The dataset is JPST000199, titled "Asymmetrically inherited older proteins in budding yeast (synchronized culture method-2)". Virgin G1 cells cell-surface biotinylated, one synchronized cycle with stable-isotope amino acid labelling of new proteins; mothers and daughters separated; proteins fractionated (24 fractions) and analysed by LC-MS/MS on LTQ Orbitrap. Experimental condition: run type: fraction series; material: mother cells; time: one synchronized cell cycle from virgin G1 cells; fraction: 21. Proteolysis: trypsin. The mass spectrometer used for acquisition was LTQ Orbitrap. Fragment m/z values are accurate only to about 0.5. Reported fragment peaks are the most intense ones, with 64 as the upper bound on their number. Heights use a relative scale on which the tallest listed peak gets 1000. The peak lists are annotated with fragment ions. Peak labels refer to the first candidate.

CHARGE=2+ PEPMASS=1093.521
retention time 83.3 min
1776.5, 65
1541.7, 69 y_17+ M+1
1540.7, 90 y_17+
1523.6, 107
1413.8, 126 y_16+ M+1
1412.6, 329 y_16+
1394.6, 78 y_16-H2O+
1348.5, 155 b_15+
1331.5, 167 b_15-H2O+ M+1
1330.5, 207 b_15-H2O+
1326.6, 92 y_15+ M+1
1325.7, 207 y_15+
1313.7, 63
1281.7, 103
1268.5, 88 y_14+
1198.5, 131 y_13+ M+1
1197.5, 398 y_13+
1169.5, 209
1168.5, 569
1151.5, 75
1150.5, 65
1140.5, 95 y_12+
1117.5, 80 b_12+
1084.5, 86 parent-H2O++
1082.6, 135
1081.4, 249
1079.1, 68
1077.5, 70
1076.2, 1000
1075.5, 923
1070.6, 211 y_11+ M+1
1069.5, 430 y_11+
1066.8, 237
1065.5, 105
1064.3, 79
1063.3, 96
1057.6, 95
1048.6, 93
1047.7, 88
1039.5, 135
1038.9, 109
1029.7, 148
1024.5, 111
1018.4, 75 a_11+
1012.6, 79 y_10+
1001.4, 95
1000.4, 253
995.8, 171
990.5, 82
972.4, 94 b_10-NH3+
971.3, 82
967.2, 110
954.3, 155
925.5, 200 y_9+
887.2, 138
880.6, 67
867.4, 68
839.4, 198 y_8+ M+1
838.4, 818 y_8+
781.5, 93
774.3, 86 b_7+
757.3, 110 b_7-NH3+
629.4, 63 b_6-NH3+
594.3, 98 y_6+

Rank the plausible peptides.
SPFSNLQSGAGAGSSPFGTTTSK
Chance of being right: 99%